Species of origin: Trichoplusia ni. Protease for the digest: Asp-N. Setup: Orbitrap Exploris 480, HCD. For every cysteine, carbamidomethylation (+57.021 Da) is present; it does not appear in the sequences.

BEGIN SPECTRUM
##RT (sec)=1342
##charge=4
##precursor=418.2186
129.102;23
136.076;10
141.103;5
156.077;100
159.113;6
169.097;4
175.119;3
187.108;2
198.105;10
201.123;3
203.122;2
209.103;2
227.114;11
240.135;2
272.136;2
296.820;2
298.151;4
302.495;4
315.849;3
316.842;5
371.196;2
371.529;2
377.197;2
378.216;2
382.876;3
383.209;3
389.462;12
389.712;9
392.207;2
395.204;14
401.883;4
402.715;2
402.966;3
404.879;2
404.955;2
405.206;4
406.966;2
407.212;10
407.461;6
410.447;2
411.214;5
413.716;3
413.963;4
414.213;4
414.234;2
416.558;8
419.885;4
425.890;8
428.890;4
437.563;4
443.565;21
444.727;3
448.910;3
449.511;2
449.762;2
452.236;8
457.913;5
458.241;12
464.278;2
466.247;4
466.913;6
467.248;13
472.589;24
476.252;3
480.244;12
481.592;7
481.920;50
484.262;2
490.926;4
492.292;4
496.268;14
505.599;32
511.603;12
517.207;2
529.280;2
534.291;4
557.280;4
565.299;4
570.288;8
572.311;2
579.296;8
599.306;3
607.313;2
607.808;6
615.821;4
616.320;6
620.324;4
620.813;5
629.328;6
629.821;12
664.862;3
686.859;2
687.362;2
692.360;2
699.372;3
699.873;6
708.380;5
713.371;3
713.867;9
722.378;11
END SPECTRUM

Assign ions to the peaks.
{"y1 +H": 156.077, "y2 +A": 227.114, "y3 +A": 298.151, "y4 +P": 395.204, "y4(2+)": 198.105, "y13(2+)": 699.873, "y13(3+)": 466.913, "y14(4+) +R": 389.462, "b2 +DR": 272.136, "b7(3+)": 302.495, "b10(3+) +APT": 392.207, "b11(3+) +T": 425.890, "b12(2+) +P": 686.859, "b12(3+)": 458.241, "b13(2+) +A": 722.378, "b13(3+)": 481.920, "b14(3+) +A": 505.599, "y2-18": 209.103, "b7-17(2+)": 444.727, "b8-17(2+)": 480.244, "b11-18(2+)": 629.328, "b11-17(2+)": 629.821, "b13-18(2+)": 713.371, "b13-17(2+)": 713.867, "parent-18(4+)": 413.716, "parent-17(4+)": 413.963, "AP-28 internal": 141.103, "AP internal": 169.097, "PAA internal": 240.135, "APTT internal": 371.196, "immonium Y": 136.076, "y14(4+) M+1": 389.712, "parent-17(4+) M+1": 414.213, "b12(2+) M+1": 687.362}

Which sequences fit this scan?
DRSAYRRAPTTPAAH
Probability: 0.99